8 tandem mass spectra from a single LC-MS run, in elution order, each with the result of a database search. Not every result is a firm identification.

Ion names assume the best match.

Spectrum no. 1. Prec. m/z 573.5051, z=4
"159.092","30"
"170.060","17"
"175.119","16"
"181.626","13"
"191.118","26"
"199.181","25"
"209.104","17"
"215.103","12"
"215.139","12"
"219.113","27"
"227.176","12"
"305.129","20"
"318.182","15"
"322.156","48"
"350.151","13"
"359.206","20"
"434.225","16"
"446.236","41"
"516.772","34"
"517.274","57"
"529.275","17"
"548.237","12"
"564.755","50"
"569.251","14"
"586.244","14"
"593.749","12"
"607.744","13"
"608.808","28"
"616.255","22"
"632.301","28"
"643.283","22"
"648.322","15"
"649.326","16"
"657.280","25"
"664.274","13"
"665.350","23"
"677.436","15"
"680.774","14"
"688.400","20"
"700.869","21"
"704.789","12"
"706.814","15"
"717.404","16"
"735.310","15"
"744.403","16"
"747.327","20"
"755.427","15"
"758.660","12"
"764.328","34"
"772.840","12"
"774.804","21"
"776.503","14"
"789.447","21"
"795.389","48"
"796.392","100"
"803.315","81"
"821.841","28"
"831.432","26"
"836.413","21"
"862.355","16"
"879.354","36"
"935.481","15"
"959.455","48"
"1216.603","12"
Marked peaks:
446.236 → y4
517.274 → y5 +A
632.301 → y6 +D
747.327 → y7 +D
704.789 → y13-17(2+)
664.274 → b5-18
735.310 → b6-18
569.251 → parent-17(4+)
Candidate: QFYDQALQQAVVDDDANNAK + a calcium ion in place of two protons (+37.947 Da) (site open)
P(correct): 0.40
Neutral mass: 2289.991 Da

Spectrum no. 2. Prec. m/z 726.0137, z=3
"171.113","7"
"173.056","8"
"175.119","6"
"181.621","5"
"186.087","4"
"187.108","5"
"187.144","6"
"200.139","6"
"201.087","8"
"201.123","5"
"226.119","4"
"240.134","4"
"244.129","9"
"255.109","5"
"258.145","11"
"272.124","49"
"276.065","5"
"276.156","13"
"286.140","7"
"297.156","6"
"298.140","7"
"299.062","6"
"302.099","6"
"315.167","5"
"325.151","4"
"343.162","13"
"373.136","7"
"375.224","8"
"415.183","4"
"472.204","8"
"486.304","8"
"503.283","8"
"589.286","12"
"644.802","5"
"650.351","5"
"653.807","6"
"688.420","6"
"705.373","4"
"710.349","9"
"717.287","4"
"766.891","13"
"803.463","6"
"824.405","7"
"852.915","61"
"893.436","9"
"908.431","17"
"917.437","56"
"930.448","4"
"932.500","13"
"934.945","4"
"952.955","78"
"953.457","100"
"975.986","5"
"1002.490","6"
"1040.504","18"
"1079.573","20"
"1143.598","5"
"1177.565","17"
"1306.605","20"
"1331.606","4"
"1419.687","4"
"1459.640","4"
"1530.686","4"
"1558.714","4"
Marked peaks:
276.156 → y2 +EK
375.224 → y3 +V
503.283 → y5 +GA
650.351 → y6 +F
893.436 → y8 +S[+27.9949]Q
1040.504 → y9 +F
1177.565 → y10 +H
589.286 → y10(2+)
1306.605 → y11 +E
653.807 → y11(2+)
1419.687 → y12 +I
710.349 → y12(2+)
766.891 → y13(2+) +L
824.405 → y14(2+) +D
852.915 → y15(2+) +G
917.437 → y16(2+) +E
952.955 → y17(2+) +A
1002.490 → y18(2+) +V
173.056 → b2 +GD
272.124 → b3 +V
343.162 → b4 +A
472.204 → b5 +E
258.145 → y2-18
644.802 → y11-18(2+)
908.431 → y16-18(2+)
325.151 → b4-18
244.129 → a3
315.167 → a4
171.113 → VA internal
201.087 → AE internal
286.140 → DVA internal
302.099 → EGD internal
373.136 → AEGD internal
415.183 → DVAE internal
953.457 → y17(2+) isotope
Candidate: GDVAEGDLIEHFS[+27.9949]QFGAVEK
P(correct): 0.90
Monoisotopic mass: 2175.0120 Da | Neutral mass: 2175.019 Da

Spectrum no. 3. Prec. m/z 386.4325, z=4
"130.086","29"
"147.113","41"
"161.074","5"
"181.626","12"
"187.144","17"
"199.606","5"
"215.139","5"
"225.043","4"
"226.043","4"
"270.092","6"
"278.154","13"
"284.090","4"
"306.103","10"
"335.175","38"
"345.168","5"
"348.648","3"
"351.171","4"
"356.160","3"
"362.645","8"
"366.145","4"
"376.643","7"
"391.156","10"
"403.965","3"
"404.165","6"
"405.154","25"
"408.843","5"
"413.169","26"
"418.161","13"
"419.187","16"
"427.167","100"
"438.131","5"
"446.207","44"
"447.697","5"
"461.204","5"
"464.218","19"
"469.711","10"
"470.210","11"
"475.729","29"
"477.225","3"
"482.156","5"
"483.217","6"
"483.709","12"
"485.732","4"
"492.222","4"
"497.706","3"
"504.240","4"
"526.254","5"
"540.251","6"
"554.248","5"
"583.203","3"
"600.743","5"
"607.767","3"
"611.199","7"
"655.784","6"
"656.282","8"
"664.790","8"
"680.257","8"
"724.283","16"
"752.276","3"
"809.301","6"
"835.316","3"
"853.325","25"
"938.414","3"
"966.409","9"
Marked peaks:
147.113 → y1 +K
278.154 → y2 +M
335.175 → y3 +G
464.218 → y4 +E
607.767 → y10(2+)
664.790 → y11(2+) +N
215.139 → b2 +TL
611.199 → b5 +NDE[+37.9469]
724.283 → b6 +L
853.325 → b7 +E
966.409 → b8 +I
130.086 → y1-17
446.207 → y4-18
655.784 → y11-18(2+)
656.282 → y11-17(2+)
835.316 → b7-18
187.144 → a2
583.203 → a5
938.414 → a8
Candidate: TLNDELEIIEGMK with a calcium ion in place of two protons (+37.947 Da); the site is not settled
P(correct): 0.90
Neutral mass: 1541.701 Da

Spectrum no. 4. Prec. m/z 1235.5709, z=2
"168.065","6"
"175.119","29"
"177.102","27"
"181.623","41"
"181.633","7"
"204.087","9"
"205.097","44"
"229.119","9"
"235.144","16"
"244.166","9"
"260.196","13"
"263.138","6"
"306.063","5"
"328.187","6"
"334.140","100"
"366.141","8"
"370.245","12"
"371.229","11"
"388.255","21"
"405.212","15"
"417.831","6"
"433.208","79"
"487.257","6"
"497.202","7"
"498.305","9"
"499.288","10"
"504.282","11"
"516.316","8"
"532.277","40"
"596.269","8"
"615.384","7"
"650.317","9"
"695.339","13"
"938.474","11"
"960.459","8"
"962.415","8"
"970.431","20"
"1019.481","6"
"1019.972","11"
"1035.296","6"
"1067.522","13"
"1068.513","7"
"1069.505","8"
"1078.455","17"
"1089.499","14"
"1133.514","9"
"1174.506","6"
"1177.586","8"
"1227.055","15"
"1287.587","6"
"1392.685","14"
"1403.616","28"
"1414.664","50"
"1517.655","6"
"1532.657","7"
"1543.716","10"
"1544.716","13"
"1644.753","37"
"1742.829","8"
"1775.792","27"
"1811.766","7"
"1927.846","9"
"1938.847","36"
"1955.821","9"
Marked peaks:
260.196 → y2 +LK
388.255 → y3 +Q
516.316 → y4 +Q
615.384 → y5 +V
938.474 → y7 +YC[+57.0215]
1067.522 → y8 +E
1392.685 → y11 +PID
1543.716 → y12 +E[+21.9819]
1644.753 → y13 +T
1775.792 → y14 +M
1938.847 → y15 +Y
1133.514 → y18(2+) +EVV
205.097 → b2 +GF
334.140 → b3 +E
433.208 → b4 +V
532.277 → b5 +V
695.339 → b6 +Y
1078.455 → b9 +MTE[+21.9819]
1403.616 → b12 +PID
1532.657 → b13 +E
370.245 → y3-18
371.229 → y3-17
498.305 → y4-18
499.288 → y4-17
177.102 → a2
405.212 → a4
504.282 → a5
1227.055 → parent-17(2+)
229.119 → EV internal
235.144 → VY-28 internal
263.138 → VY internal
328.187 → EVV internal
1544.716 → y12 isotope
Candidate: GFEVVYMTEPIDEYC[+57.0215]VQQLK plus a sodium ion in place of a proton (+21.982 Da), site not determined
P(correct): 0.90
Neutral mass: 2469.127 Da

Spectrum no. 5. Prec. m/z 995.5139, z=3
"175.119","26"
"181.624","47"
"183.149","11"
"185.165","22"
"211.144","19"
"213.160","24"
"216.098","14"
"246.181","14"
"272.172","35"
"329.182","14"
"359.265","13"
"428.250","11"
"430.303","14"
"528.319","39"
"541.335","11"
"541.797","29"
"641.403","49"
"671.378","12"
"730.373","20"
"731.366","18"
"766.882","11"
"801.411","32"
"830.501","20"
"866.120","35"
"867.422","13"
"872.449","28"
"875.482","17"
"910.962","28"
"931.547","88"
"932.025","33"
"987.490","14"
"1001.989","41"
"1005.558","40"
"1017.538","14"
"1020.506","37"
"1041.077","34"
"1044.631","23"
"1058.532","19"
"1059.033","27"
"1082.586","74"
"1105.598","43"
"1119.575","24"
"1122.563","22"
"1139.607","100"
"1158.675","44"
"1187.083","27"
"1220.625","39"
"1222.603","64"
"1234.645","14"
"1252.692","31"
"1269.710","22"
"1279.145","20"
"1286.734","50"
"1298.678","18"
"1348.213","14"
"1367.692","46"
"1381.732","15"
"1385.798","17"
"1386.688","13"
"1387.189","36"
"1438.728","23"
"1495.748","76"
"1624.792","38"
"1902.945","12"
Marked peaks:
175.119 → y1 +R
272.172 → y2 +P
730.373 → y6
801.411 → y7 +A
872.449 → y8 +A
1082.586 → y10 +PL
541.797 → y10(2+)
1139.607 → y11 +G
1252.692 → y12 +L
1381.732 → y13 +E
1001.989 → y20(2+)
1058.532 → y21(2+) +L
1122.563 → y22(2+) +Q
1187.083 → y23(2+) +E
1222.603 → y24(2+) +A
1279.145 → y25(2+) +L
1386.688 → y27(2+) +SQ
213.160 → b2 +VL
428.250 → b4 +SQ
541.335 → b5 +L
1902.945 → b19
185.165 → a2
329.182 → LSQ internal
1059.033 → y21(2+) isotope
1387.189 → y27(2+) isotope
Candidate: VLSQLAEQLGEAEAAAELGPLAASLEEPR and a sodium ion in place of a proton (+21.982 Da), position not fixed by the fragments
P(correct): 0.90
Neutral mass: 2983.520 Da

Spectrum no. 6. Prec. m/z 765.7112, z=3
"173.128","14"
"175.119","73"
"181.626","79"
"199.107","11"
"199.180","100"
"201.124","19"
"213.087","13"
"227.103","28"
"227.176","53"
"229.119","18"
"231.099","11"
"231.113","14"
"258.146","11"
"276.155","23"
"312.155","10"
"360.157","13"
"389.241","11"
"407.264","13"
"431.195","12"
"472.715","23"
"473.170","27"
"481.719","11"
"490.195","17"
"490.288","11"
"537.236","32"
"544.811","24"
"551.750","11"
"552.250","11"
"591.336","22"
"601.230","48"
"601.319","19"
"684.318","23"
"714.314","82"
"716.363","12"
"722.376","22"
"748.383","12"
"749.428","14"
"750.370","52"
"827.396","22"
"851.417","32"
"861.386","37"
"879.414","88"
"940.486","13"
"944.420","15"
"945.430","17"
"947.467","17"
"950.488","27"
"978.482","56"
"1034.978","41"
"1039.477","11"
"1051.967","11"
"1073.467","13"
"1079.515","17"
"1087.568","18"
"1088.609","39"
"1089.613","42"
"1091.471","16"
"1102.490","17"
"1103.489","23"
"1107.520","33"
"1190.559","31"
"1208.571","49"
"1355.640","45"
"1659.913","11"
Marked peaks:
276.155 → y2 +EK
389.241 → y3 +L
490.288 → y4 +T
750.370 → y6 +MT[+27.9949]
879.414 → y7 +E
978.482 → y8 +V
1107.520 → y9 +E
1208.571 → y10 +T
1355.640 → y11 +F
1034.978 → y17(2+)
227.176 → b2 +LI
827.396 → b7
940.486 → b8 +I
258.146 → y2-18
601.319 → y5-18
1190.559 → y10-18
199.180 → a2
199.107 → PE-28 internal
201.124 → EV-28 internal
213.087 → TE-18 internal
227.103 → PE internal
229.119 → EV internal
231.099 → TE internal
360.157 → VEM internal
473.170 → PEMD internal
601.230 → PEMDQ internal
714.314 → PEMDQI internal
Candidate: LIPEMDQIFTEVEMT[+27.9949]TLEK
P(correct): 0.55
Other candidates: LIPEMDQIFT[+27.9949]EVEMTTLEK, probability 0.10; LIPEMDQIFTEVEMTT[+27.9949]LEK, probability 0.05
The doubt is over which residue is modified.
Neutral mass: 2294.112 Da

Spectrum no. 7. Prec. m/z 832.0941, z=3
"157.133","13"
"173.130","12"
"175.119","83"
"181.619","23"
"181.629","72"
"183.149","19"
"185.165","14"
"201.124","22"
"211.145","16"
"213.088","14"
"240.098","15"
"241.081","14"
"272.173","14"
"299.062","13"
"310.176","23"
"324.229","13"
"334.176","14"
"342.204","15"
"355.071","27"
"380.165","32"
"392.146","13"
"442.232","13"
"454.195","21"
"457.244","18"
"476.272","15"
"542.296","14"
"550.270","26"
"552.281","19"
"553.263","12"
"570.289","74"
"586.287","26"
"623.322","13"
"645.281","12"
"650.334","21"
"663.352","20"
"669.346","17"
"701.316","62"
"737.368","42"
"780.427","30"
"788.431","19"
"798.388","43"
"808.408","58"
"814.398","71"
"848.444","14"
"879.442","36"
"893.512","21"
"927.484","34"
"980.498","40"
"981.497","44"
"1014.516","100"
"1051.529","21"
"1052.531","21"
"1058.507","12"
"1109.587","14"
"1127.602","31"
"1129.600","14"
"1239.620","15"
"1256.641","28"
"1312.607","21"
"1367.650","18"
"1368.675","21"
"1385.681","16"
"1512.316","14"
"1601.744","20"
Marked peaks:
310.176 → y2 +YK
457.244 → y3 +F
586.287 → y4 +E
701.316 → y5 +D
814.398 → y6 +L
927.484 → y7 +L
1014.516 → y8 +S
1127.602 → y9 +L
1256.641 → y10 +E
1385.681 → y11 +E
1601.744 → y13 +SE
570.289 → b6
780.427 → b8 +PI
893.512 → b9 +L
1109.587 → b11 +SE
1239.620 → y10-17
1368.675 → y11-17
454.195 → b5-17
552.281 → b6-18
553.263 → b6-17
542.296 → a6
173.130 → LS-28 internal
183.149 → PI-28 internal
201.124 → LS internal
211.145 → PI internal
324.229 → PIL internal
342.204 → LLD internal
392.146 → DEF internal
669.346 → PILSEE internal
Candidate: QGLN[+0.9840]GVPILSEEELSLLDEFYK
P(correct): 0.99
Monoisotopic mass: 2493.2527 Da | Neutral mass: 2493.260 Da

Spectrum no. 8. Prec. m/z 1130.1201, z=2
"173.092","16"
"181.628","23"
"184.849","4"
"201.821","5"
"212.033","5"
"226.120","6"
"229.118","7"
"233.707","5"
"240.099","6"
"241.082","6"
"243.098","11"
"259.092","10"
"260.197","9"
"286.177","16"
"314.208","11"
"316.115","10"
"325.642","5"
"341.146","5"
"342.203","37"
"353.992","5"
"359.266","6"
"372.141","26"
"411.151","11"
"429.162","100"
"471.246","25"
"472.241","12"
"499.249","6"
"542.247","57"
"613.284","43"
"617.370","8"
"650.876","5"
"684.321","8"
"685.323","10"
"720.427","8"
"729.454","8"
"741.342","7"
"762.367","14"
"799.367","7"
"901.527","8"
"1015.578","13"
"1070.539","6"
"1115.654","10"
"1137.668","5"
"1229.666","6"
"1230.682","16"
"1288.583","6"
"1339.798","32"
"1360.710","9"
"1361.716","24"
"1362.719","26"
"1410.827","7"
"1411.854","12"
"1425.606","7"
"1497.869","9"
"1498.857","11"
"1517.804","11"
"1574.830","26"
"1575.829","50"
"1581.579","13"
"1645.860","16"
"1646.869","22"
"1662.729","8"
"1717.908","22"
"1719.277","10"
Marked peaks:
720.427 → y6
1339.798 → y12
1410.827 → y13 +A
1497.869 → y14 +S
229.118 → b2 +[+27.9949]-SL
342.203 → b3 +I
471.246 → b4 +E
762.367 → b6 +QY
1015.578 → y9-17
314.208 → a3
Candidate: [+27.9949]-SLIEQYSAPLPQAIFLELAK
P(correct): 0.35
Neutral mass: 2258.226 Da

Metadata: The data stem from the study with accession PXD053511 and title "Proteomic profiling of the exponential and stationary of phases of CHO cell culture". Sample species: Cricetulus griseus. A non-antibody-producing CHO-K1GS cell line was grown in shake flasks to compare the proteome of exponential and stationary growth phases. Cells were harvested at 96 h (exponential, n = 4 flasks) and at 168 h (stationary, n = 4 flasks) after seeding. The sample: strain: CHO-K1GS (non-antibody producing); material: cell pellet; medium: CD FortiCHO with 4 mM L-glutamine; treatment: cycloheximide before harvest; dose: 100 µg/ml for 5 min; time: 96 h (exponential phase). Digested with trypsin. Instrument: Orbitrap Eclipse, HCD.